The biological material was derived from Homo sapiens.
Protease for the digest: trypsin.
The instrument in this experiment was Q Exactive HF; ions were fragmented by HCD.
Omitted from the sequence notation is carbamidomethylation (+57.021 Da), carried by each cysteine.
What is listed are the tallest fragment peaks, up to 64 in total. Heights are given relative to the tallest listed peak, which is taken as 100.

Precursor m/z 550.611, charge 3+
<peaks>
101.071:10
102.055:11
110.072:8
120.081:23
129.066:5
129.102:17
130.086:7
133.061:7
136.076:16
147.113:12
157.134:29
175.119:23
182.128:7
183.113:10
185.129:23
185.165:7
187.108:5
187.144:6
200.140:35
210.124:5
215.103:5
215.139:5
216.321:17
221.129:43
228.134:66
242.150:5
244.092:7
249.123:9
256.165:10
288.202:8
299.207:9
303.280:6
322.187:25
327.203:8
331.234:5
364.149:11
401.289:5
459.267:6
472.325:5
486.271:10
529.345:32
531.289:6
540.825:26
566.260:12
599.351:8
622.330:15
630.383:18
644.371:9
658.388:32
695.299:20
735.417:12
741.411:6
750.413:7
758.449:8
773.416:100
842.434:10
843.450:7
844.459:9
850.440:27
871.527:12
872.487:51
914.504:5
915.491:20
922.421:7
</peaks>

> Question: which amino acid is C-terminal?
The residue is arginine (R).

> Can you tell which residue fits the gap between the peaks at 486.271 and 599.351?
A difference of 113.080 is observed; it matches leucine or isoleucine (L/I), residue mass 113.084.

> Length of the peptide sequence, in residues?
It has 14 residues.

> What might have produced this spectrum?
KAGTQIENIEEDFR, probability 0.99

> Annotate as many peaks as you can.
101.071 -> immonium Q | 102.055 -> immonium E | 120.081 -> b3-H2O++ | 175.119 -> y1 | 182.128 -> b2-H2O | 183.113 -> b2-NH3 | 200.140 -> b2 | 322.187 -> y2 | 486.271 -> b5 | 566.260 -> y4 | 599.351 -> b6 | 695.299 -> y5 | 842.434 -> b8 | 922.421 -> y7
Probable co-eluting peptide: GGIVDEGALLR, 2+, precursor 550.31. Ions: 228.134 -> b3 | 288.202 -> y2 | 327.203 -> b4 | 401.289 -> y3 | 472.325 -> y4 | 529.345 -> y5 | 658.388 -> y6 | 773.416 -> y7 | 872.487 -> y8